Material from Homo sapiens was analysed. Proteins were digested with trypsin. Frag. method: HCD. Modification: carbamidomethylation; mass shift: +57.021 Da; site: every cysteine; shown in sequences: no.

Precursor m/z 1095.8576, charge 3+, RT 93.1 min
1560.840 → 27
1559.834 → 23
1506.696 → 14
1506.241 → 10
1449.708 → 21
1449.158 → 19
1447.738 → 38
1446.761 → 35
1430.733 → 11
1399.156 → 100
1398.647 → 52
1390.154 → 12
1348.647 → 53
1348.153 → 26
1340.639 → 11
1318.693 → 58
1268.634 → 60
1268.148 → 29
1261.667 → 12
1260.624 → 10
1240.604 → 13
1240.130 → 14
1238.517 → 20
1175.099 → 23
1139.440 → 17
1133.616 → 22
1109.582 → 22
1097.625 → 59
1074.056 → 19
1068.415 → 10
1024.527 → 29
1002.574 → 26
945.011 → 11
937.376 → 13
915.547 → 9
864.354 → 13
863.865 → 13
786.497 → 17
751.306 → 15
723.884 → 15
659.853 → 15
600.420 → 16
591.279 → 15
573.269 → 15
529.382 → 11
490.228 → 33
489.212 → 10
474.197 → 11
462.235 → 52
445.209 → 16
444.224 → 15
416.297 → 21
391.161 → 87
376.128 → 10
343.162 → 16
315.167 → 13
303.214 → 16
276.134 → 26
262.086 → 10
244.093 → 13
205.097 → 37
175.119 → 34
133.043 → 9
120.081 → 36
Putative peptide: FGADVTCGEMAVCTNLLQGQMSEWALLKR (0.99)
Elemental formula: C140H225N39O44S4 | Precursor mass error: +1.8 ppm | Share of listed intensity explained: 67% | Source protein: tRNA-dihydrouridine(47) synthase [NAD(P)(+)]-like (DUS3L, Q96G46) | Location: 327-355 | Precursor neutral mass: 3284.551 Da | Residues whose order the peaks leave open: F1-G2, G8-E9, C13-L16
Ion assignments:
- imm(F), 120.081
- imm(C(cam)), 133.043
- y1, 175.119
- b2, 205.097
- internal GAD, 244.093
- internal TC, 262.086
- b3, 276.134
- y2, 303.214
- internal GADV, 343.162
- internal CTN, 376.128
- b4, 391.161
- y3, 416.297
- a5, 462.235
- internal SEWA, 474.197
- internal CTNL, 489.212
- b5, 490.228
- y4, 529.382
- b6-18, 573.269
- b6, 591.279
- y5, 600.420
- y11^2, 659.853
- y12^2, 723.884
- b7, 751.306
- y6, 786.497
- y7, 915.547
- b9, 937.376
- y8, 1002.574
- y17^2, 1024.527
- b10, 1068.415
- y18^2, 1074.056
- y19^2, 1109.582
- y9, 1133.616
- b11, 1139.440
- y20^2, 1175.099
- b12, 1238.517
- y10, 1261.667
- y22^2, 1268.148
- y11, 1318.693
- y23^2, 1348.153
- y23^2 M+1, 1348.647
- y24-17^2, 1390.154
- y12, 1446.761
- y13, 1559.834
- y13 M+1, 1560.840